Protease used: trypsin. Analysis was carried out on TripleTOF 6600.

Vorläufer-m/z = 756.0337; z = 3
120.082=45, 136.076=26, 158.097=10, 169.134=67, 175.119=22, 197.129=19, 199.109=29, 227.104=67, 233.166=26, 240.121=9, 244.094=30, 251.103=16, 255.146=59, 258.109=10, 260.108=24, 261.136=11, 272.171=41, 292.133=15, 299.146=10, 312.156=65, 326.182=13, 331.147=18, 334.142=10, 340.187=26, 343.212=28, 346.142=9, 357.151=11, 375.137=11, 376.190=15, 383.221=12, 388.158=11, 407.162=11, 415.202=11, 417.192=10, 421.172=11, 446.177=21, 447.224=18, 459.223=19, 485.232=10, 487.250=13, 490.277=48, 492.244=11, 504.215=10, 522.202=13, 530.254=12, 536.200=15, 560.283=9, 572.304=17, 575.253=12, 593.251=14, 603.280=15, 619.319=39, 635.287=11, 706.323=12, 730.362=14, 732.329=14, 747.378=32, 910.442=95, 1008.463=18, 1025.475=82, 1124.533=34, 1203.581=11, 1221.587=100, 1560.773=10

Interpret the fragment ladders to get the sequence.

The precursor sits at m/z 756.0337 with charge 3+, so the neutral mass is 2265.079 Da.

Series: y; read from: C-terminus; start: water plus a proton (19.018):
y1 175.119: +156.101 = R
y2 272.171: +97.052 = P
y3 343.212: +71.041 = A
y4 490.277: +147.065 = F
y5 619.319: +129.042 = E
y6 747.378: +128.059 = Q
y7 910.442: +163.064 = Y
y8 1025.475: +115.033 = D
y9 1124.533: +99.058 = V
y10 1221.587: +97.054 = P
y? 1560.773: +339.186 = an open gap
From the final y ion to the whole peptide (MH+): 705.31 = an open gap

We read the b series from the N-terminus, starting from a proton (1.007):
b? 376.190: +375.183 = an open gap
b? 447.224: +71.034 = A
b? 635.287: +188.063 = a gap, perhaps G + M, or S + T
b? 706.323: +71.036 = A

These steps get as far as [375.183]A[188.063]A[339.186]PVDYQEFAPR, leaving the gaps open.

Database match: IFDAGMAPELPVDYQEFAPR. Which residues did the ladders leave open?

375.183: IFD, 375.179 by calculation
188.063: GM, 188.062 by calculation
339.186: PEL, 339.179 by calculation
Total: 2265.078 Da calculated, 2265.079 Da from the precursor.

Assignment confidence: confident
Peak identities:
175.119  y1
272.171  y2
343.212  y3
490.277  y4
619.319  y5
747.378  y6
910.442  y7
1025.475  y8
1124.533  y9
1221.587  y10
1560.773  y13
376.190  b3
447.224  b4
635.287  b6
706.323  b7
255.146  y2-NH3
326.182  y3-NH3
1203.581  y10-H2O
233.166  a2
169.134  int. PV-CO
197.129  int. PV
199.109  int. PE-CO
227.104  int. PE
244.094  int. DAG
258.109  int. QE
260.108  int. AGM
312.156  int. PVD
334.142  int. FDA
340.187  int. PEL
421.172  int. YQE
536.200  int. DYQE
603.280  int. PVDYQ
120.082  imm(F)
136.076  imm(Y)